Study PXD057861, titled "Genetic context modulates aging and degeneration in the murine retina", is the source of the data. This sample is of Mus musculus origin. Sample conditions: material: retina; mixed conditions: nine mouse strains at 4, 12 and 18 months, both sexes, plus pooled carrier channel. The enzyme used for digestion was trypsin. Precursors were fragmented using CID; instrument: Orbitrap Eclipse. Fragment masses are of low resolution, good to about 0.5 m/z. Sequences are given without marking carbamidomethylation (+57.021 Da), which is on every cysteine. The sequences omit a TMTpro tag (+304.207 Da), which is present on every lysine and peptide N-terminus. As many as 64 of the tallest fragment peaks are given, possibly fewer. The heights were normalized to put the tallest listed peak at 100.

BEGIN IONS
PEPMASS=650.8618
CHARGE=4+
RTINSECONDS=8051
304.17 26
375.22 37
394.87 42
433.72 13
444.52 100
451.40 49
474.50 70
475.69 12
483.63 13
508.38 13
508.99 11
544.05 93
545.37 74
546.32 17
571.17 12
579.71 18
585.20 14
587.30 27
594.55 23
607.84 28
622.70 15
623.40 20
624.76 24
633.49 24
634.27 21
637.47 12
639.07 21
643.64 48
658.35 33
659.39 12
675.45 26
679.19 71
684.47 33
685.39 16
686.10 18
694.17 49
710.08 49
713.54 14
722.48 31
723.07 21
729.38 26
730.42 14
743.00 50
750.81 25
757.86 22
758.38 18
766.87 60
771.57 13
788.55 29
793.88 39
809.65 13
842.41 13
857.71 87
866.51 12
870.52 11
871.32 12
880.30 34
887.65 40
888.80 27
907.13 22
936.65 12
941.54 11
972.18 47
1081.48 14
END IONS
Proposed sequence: LQELVQAQAASGEELALAVAER [99%]
Molecular formula: C106[13C]7H191N29[15N]2O38; Theoretical neutral mass: 2599.4142 Da; Bond coverage: 14 of 21; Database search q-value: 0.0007; From protein: Retinaldehyde-binding protein 1 (Rlbp1, Q9Z275); Neutral mass: 2599.418 Da
What each peak is:
304.17 y2
375.22 y3
474.50 y4
475.69 y4 M+1
545.37 y5
579.71 y11^2
658.35 y6 or y13^2
675.45 b3
694.17 y14^2
713.54 b11-H2O^2
722.48 b11^2
729.38 y7
730.42 y7 M+1
757.86 y15^2
788.55 b4
793.88 y16^2
857.71 y17^2
880.30 b14^2
887.65 b5
888.80 b5 M+1
907.13 y18^2
936.65 b15^2
972.18 b16^2